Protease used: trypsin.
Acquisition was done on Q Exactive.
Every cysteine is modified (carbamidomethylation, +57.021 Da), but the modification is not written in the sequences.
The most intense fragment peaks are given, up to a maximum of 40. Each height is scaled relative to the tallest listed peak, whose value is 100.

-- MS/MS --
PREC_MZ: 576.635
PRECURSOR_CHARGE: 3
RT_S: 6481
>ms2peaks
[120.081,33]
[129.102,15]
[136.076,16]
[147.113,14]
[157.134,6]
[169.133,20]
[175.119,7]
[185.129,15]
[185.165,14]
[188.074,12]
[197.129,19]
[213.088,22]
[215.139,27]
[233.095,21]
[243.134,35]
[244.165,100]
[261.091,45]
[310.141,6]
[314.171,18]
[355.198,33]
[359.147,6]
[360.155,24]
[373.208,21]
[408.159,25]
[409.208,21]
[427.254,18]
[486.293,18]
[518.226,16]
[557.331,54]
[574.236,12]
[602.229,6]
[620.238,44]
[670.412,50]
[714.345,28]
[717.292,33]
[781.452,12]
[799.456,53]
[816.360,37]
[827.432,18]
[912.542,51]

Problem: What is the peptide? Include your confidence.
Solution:
1. MEFPDPVIEIAIEPK	0.99

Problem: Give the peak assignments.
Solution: [(120.081, "Imm-F"), (129.102, "y1-H2O"), (147.113, "y1"), (157.134, "IA-CO internal"), (169.133, "PV-CO internal"), (185.129, "IA internal"), (197.129, "PV internal"), (213.088, "PD internal"), (215.139, "IE-CO internal"), (233.095, "a2"), (243.134, "IE internal"), (244.165, "y2"), (261.091, "b2"), (310.141, "PDP internal"), (314.171, "EIA internal"), (355.198, "y3-H2O"), (360.155, "FPD internal"), (373.208, "y3"), (408.159, "b3"), (409.208, "PDPV internal"), (427.254, "IEIA internal"), (486.293, "y4"), (557.331, "y5"), (602.229, "b5-H2O"), (620.238, "b5"), (670.412, "y6"), (717.292, "b6"), (781.452, "y7-H2O"), (799.456, "y7"), (816.360, "b7"), (912.542, "y8")]

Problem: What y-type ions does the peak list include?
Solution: y1, y2, y3, y4, y5, y6, y7 and y8.

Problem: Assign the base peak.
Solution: Ion: y2. m/z: 244.165. Corresponds to the last 2 residues (PK), charge 1+.

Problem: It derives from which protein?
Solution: Elongation factor G (fusA, A0A9W6GXB9, Methylocystis echinoides), residues 401 to 415 (not unique: other genes encoding it, 1).

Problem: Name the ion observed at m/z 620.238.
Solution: At m/z 620.238: b5, corresponding to the first 5 residues (MEFPD), charge 1+.